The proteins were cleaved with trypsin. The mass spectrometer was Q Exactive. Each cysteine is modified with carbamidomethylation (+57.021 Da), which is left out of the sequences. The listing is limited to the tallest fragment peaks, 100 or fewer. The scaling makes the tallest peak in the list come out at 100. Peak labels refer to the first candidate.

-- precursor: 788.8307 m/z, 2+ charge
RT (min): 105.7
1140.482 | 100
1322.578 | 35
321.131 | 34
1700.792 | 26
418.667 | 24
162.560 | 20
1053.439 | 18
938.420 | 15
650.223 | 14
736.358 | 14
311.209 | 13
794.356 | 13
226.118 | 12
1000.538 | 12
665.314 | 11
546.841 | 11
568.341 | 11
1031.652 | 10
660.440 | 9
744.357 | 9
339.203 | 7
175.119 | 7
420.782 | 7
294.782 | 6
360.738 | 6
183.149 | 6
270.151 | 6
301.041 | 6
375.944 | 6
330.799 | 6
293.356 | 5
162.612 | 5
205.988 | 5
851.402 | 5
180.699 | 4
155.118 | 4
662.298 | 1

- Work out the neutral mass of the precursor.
  1575.647 Da, i.e. (m/z − 1.00728) × 2.

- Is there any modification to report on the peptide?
  Yes; phosphorylation on S3.

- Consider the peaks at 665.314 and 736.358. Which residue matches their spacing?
  Taking the difference yields 71.044, in agreement with alanine (A), residue mass 71.037.

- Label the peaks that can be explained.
  y1 +R (175.12); y5 (665.31); y6 +A (736.36); y7 +D (851.40); y8 +S (938.42); y9 +D (1053.44); y10 +S (1140.48); y12-H3PO4 (1322.58); b3-H3PO4 (226.12); b4-H3PO4 (339.20)

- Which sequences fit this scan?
  VGS[Phospho]ISDSDALDFDR
Match confidence: 99%

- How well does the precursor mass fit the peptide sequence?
  Calculated m/z: 788.8300; error: +0.9 ppm.

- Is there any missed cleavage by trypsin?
  Missed sites: 0.